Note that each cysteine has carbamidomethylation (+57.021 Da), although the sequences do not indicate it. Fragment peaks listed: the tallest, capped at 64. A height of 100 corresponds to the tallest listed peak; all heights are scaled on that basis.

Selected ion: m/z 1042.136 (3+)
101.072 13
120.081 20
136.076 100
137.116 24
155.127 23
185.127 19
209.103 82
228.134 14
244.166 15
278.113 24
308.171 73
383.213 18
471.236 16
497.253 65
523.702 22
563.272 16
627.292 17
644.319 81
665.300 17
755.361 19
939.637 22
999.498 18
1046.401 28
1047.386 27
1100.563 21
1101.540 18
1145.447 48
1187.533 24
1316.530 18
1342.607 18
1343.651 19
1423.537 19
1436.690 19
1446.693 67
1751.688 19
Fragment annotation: 136.08 (imm Y), 209.10 (b2), 644.32 (y5), 308.17 (b3), 497.25 (y4), 1145.45 (b10), 1046.40 (b9), 137.12 (y1-H2O), 155.13 (y1), 523.70 (b9 2+), 1100.56 (y9), 120.08 (imm F), 755.36 (y6-NH3), 1423.54 (b12), 383.21 (y3), 999.50 (y8), 627.29 (y5-NH3), 471.24 (b4), 228.13 (int. LN), 101.07 (imm Q)
Hits:
- AHVYCEGNDVYDVM[Oxidation]LNQTNLQFNNNK[Label:13C(6)15N(2)] (0.90)
Calculated monoisotopic mass: 3123.3906 Da; Explained intensity: 68%; Source protein: Poly [ADP-ribose] polymerase 2 (PARP2, Q9UGN5); Protein's organism: Homo sapiens; Precursor neutral mass: 3123.386 Da; Stretches of unproven order: A1-H2, C5-D9, Y11-D12, V13-Q17, N19-Q21

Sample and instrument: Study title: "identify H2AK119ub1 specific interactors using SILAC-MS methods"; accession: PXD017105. The sample analysed here came from Homo sapiens. The sample: strain: HEK293T; material: nuclear extract pull-down; extract: mononucleosome pull-down, in-gel digest; bait: H2AK119ub1 mononucleosome and unmodified H2A mononucleosome mixed. enzyme=trypsin. Fragmentation was carried out by HCD, with Q Exactive as the instrument.